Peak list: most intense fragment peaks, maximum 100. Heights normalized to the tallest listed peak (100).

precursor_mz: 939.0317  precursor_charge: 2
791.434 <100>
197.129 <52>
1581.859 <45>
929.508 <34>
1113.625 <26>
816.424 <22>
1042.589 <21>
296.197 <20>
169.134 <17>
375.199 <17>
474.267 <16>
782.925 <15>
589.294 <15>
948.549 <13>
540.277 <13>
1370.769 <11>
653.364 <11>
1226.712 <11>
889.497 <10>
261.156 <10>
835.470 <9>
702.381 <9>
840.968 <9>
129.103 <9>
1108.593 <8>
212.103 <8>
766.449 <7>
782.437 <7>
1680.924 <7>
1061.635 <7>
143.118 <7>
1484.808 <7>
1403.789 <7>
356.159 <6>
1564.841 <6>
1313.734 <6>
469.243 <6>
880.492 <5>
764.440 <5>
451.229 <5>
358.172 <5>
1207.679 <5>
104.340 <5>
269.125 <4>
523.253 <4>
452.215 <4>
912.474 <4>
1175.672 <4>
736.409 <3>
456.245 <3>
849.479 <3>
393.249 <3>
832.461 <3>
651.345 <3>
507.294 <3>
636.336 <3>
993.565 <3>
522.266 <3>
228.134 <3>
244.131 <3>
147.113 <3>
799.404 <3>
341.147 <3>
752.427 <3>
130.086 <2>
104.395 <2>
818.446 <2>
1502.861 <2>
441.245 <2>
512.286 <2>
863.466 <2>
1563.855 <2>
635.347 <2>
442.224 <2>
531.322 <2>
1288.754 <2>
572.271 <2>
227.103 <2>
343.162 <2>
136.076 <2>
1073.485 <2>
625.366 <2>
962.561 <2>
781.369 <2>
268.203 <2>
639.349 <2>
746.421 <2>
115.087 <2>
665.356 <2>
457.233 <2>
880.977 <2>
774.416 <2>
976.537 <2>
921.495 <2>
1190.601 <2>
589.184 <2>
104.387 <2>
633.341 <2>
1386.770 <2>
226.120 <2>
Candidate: VPVPNGSLAILNLDVNNK, 99%
Precursor error: +3.7 ppm
Matched intensity: 84%
Bond coverage: 17 of 17
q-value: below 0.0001
Protein match: Glyceraldehyde-3-phosphate dehydrogenase, type I (Celly_0009, F0REQ2)
Protein positions: 374-391
Measured neutral mass: 1876.049 Da
Order taken from the database: none
Ions assigned: {"y1": 147.113, "y2": 261.156, "y3": 375.199, "y4": 474.267, "y5": 589.294, "y6": 702.381, "y7": 816.424, "y8": 929.508, "y9": 1042.589, "y10": 1113.625, "y11": 1226.712, "y12": 1313.734, "y13": 1370.769, "y14": 1484.808, "y15": 1581.859, "y15^2": 791.434, "y16": 1680.924, "y16^2": 840.968, "y17^2": 889.497, "b2": 197.129, "b3": 296.197, "b4": 393.249, "b5": 507.294, "b7": 651.345, "b8": 764.440, "b9": 835.470, "b10": 948.549, "b11": 1061.635, "b12": 1175.672, "b13": 1288.754, "b14": 1403.789, "b15": 1502.861, "y1-H2O": 129.103, "y1-NH3": 130.086, "y2-NH3": 244.131, "y3-NH3": 358.172, "y5-NH3": 572.271, "y7-NH3": 799.404, "y8-NH3": 912.474, "y15-H2O": 1563.855, "y15-NH3": 1564.841, "y15-H2O^2": 782.437, "y15-NH3^2": 782.925, "y16-NH3^2": 832.461, "y17-H2O^2": 880.492, "y17-NH3^2": 880.977, "b7-H2O": 633.341, "b8-H2O": 746.421, "b9-NH3": 818.446, "b14-NH3": 1386.770, "a2": 169.134, "a3": 268.203, "internal PN": 212.103, "internal LN": 228.134, "internal PNG": 269.125, "internal NLD": 343.162, "internal PNGS": 356.159, "internal LNLD": 456.245, "internal PNGSL": 469.243, "internal PNGSLA": 540.277}

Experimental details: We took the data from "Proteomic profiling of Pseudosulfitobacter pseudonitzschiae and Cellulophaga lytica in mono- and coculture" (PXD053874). The study's record names Cellulophaga lytica and Pseudosulfitobacter pseudonitzschiae. Conditions of this sample: material: cells from agar colonies; medium: RMAR agar (1.2% agar). Proteins were digested with trypsin. Spectra were acquired by HCD fragmentation; the instrument was Orbitrap Exploris 480.